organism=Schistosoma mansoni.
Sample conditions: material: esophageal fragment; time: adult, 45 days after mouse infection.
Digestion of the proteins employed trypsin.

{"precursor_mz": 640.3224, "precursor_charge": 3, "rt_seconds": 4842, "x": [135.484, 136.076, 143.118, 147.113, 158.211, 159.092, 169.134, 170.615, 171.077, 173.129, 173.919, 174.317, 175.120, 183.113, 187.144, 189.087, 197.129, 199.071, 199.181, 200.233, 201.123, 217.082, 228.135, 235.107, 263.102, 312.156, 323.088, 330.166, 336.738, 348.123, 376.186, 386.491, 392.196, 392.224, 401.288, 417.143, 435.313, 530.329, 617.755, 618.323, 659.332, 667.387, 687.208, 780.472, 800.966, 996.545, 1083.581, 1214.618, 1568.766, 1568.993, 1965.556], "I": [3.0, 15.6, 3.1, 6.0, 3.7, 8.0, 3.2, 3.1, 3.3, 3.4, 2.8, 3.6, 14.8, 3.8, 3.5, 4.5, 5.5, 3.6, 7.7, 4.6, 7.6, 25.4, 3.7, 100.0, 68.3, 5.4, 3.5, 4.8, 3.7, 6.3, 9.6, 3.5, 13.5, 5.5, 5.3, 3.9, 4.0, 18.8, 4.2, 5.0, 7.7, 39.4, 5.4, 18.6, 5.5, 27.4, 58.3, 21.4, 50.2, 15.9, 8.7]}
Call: DFLLSEMSSEIHEIIR (99%)
Modified residues: none; Mass error: -2.7 ppm; Share of listed intensity explained: 67%; Backbone bonds with an ion: 10 of 15; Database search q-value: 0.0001
Fragment matches: int(LS-CO) (173.129) | y(1) (175.120) | int(LS-H2O) (183.113) | int(SE-CO) (189.087) | int(SE-H2O) (199.071) | int(LS) (201.123) | int(SE) (217.082) | a(2) (235.107) | b(2) (263.102) | int(LSE-H2O) (312.156) | int(LSE) (330.166) | int(SEM) (348.123) | b(3) (376.186) | y(3) (401.288) | y(4) (530.329) | y(5) (667.387) | y(6) (780.472) | y(8) (996.545) | y(9) (1083.581) | y(10) (1214.618)